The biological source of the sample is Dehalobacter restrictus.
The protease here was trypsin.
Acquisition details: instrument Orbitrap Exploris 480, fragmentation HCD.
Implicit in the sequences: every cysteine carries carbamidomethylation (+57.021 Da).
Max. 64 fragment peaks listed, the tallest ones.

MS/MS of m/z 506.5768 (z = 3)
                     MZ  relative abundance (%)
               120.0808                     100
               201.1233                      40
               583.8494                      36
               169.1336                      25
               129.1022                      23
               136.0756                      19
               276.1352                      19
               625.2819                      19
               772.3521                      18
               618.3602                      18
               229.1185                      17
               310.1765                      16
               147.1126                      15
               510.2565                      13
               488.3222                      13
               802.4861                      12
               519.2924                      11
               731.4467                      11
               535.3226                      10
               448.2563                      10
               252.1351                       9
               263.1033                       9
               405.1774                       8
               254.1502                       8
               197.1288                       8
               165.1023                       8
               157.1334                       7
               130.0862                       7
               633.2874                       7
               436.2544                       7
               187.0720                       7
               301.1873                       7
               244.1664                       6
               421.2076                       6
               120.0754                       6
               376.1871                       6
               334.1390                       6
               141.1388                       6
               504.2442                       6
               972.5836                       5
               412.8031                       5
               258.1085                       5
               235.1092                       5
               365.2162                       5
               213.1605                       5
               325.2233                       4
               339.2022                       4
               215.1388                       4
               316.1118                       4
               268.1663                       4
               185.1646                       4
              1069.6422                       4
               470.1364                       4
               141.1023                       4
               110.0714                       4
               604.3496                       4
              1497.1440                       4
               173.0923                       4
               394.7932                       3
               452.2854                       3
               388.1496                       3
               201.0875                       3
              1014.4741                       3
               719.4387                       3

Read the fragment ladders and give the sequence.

Since the precursor at m/z 506.5768 has charge 3+, its neutral mass is 1516.709 Da.

Here is the y series, read from the C-terminus and starting from water plus a proton (19.018):
y1 147.1126: +128.0948 = K
y2 310.1765: +163.0639 = Y
y4 510.2565: +200.0800 = a gap consistent with A + E
y5 625.2819: +115.0254 = D
y6 772.3521: +147.0702 = F
y8 1014.4741: +242.1220 = a gap consistent with E + L/I, or K + N
From the last y ion to the whole peptide (MH+): 503.24 = residues left unassigned

b series, read from the N-terminus, beginning at a proton (1.007):
b2 229.1185: +228.1112 = a gap consistent with D + L/I, or E + V, or M + P
b3 376.1871: +147.0686 = F
b4 504.2442: +128.0571 = Q
b5 633.2874: +129.0432 = E

Between the cleavages of b 633.2874 and y 772.3521, by the precursor mass: 113.08 = L/I

Result: [228.1112]FQELFD[200.0800]YK, incomplete where a mass is shown. L = Leu or Ile.

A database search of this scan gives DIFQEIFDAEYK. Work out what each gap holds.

228.1112 = DI (calculated 228.111)
200.0800 = AE (calculated 200.080)
Its calculated mass is 1516.709 Da, and the precursor gives 1516.709.

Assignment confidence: firm, 99%
Ion assignments: 120.08 (F immonium); 129.10 (y(1)-H2O); 130.09 (y(1)-NH3); 136.08 (Y immonium); 147.11 (y(1)); 173.09 (AE-CO internal); 187.07 (DA internal); 201.09 (AE internal); 201.12 (a(2)); 229.12 (b(2)); 235.11 (FD-CO internal); 258.11 (QE internal); 263.10 (FD internal); 276.14 (FQ internal); 310.18 (y(2)); 316.11 (DAE internal); 334.14 (FDA internal); 376.19 (b(3)); 405.18 (FQE internal); 421.21 (y(3)-H2O); 504.24 (b(4)); 510.26 (y(4)); 625.28 (y(5)); 633.29 (b(5)); 772.35 (y(6)); 1014.47 (y(8))